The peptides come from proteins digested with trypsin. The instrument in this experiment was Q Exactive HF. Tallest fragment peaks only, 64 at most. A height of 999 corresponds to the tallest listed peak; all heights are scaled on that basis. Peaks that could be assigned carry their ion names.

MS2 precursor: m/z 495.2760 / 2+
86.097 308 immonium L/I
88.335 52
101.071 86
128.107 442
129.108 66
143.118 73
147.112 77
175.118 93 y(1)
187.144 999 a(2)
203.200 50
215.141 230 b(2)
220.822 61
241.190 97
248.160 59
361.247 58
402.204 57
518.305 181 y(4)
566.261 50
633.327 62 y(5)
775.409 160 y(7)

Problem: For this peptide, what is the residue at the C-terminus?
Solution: R, arginine.

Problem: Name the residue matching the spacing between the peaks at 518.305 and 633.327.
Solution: Between the peaks lies a gap of 115.022, matching aspartate (D), for which the residue mass is 115.027.

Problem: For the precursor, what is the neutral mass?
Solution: 988.537 Da, found by subtracting 1.00728 from the m/z and multiplying the difference by 2.

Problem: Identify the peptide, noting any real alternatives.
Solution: {"TLAADVIMR": "98%"}